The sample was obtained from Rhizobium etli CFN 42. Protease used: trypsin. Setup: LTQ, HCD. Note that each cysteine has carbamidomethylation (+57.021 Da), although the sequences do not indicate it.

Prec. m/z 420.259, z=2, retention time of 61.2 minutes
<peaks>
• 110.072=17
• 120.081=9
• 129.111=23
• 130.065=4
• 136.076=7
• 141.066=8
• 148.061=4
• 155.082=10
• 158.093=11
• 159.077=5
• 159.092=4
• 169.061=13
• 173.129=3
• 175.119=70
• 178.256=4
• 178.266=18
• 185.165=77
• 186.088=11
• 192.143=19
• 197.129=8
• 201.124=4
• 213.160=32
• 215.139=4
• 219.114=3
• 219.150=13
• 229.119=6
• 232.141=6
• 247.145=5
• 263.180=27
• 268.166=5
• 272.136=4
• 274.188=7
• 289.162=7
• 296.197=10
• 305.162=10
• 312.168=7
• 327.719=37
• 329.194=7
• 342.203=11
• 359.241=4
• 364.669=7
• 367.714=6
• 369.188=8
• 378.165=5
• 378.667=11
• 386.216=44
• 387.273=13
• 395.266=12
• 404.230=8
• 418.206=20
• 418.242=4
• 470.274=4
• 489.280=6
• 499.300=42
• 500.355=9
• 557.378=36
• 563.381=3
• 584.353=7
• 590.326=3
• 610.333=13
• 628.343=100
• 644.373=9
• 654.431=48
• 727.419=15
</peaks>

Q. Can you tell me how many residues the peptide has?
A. The peptide has 8 residues.

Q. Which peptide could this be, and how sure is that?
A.
1) ANPGILVR (very strong, 99%)

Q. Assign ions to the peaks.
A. a2 (158.09) | b2-NH3 (169.06) | y1 (175.12) | b2 (186.09) | internal PGI (268.17) | y2 (274.19) | y6++ (327.72) | y3 (387.27) | y4 (500.36) | y5 (557.38) | y6 (654.43)

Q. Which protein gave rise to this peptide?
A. Transcriptional regulator protein, LysR family (RHE_PF00387, Q2JYQ9), residues 120 to 127.

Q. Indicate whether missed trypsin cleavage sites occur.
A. None were missed.